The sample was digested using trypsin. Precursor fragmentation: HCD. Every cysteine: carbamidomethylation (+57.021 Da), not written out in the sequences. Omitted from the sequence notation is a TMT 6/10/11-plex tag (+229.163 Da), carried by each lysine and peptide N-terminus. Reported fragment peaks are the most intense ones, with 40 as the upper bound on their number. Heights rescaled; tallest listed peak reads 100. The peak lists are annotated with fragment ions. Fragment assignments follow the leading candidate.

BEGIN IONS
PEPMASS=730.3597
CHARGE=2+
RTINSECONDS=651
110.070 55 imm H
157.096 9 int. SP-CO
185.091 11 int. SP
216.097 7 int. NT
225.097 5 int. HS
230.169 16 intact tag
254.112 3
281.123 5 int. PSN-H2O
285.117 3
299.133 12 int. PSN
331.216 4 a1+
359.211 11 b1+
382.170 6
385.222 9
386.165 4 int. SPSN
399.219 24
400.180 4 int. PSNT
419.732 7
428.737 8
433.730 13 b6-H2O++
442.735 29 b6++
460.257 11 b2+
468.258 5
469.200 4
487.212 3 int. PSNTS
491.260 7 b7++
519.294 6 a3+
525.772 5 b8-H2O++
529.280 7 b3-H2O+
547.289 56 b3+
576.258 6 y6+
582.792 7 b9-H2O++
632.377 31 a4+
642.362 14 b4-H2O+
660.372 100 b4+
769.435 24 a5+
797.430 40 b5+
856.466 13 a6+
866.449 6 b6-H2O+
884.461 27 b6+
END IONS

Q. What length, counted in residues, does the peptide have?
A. 12 residues in total.

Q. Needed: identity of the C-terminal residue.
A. Residue: alanine (A).

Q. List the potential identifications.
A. ETSLHSPSNTSA
Match confidence: 99%
Alternatives: none

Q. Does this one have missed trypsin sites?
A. No site was missed.